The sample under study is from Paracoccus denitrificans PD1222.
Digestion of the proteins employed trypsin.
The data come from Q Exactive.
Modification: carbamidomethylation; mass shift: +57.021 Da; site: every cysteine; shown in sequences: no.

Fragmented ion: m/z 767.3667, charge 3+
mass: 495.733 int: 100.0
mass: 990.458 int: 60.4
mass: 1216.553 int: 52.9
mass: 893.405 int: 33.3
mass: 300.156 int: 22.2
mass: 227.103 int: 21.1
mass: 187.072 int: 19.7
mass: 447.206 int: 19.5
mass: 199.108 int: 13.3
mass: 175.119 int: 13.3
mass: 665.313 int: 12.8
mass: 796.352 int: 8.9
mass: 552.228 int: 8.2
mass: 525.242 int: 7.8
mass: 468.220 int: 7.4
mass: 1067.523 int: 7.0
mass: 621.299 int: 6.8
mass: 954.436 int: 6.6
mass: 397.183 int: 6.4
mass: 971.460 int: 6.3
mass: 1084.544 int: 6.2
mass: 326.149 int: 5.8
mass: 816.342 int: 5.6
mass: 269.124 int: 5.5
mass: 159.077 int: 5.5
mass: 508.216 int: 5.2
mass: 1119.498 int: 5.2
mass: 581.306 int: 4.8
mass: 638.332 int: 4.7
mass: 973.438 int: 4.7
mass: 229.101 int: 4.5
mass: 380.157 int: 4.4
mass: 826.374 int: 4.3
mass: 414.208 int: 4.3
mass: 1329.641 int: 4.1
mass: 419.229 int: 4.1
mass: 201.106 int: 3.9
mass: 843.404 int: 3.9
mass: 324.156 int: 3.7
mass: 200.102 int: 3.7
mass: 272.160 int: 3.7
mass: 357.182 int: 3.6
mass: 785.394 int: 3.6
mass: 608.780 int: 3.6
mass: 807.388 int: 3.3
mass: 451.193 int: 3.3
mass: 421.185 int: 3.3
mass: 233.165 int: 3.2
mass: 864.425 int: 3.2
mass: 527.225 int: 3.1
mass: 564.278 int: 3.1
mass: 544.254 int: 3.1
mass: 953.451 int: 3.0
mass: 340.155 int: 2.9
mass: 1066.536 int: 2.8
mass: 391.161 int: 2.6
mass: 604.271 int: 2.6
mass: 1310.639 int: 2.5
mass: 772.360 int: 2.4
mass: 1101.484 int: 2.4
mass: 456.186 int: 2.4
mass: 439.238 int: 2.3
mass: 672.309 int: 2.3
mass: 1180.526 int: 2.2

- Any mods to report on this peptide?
  No, none.

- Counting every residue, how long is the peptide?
  Residues: 21.

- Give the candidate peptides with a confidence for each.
  GELFGPGNAQLPEPPMLMMDR, 0.99

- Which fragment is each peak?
  a2	159.077
y1	175.119
b2	187.072
int(PE-CO)	199.108
int(AQ)	200.102
int(PM-CO)	201.106
int(PE)	227.103
int(PM)	229.101
int(PGN)	269.124
a3	272.160
b3	300.156
y5-H2O++	324.156
int(GPGN)	326.149
y3	421.185
int(PPML)	439.238
y7++	447.206
int(PGNAQ)	468.220
y8++	495.733
y4	552.228
int(PGNAQL)	581.306
int(PMLMM)	604.271
y10++	608.780
y5	665.313
b8	772.360
y6	796.352
b9-NH3	826.374
b9	843.404
y7	893.405
b10-H2O	953.451
b10-NH3	954.436
b10	971.460
y8-NH3	973.438
y8	990.458
b11-H2O	1066.536
b11-NH3	1067.523
b11	1084.544
y9-H2O	1101.484
y9	1119.498
y10	1216.553
b13	1310.639
y11	1329.641